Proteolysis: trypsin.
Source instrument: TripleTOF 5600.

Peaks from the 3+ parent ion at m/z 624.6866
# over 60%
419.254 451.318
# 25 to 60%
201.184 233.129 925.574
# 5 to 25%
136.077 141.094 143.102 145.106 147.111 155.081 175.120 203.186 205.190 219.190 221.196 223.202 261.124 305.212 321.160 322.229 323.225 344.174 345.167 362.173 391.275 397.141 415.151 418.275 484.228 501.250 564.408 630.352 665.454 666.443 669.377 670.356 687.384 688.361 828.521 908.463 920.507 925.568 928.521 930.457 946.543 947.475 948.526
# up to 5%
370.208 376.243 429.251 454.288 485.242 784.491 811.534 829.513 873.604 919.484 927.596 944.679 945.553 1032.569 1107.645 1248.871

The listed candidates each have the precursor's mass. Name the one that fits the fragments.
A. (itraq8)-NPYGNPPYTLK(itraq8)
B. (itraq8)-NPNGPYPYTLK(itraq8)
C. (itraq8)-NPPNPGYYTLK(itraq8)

The peptide is (itraq8)-NPNGPYPYTLK(itraq8) (B). Number of matched b and y ions: 7 for A, 9 for B and 6 for C.

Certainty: very strong
Ion assignments:
451.318	y1
564.408	y2
665.454	y3
828.521	y4
925.568	y5
419.254	b1
630.352	b3
687.384	b4
947.475	b6
454.288	y5-H2O++
670.356	b4-NH3
930.457	b6-NH3
362.173	PYT internal
136.077	Y immonium
305.212	cleaved tag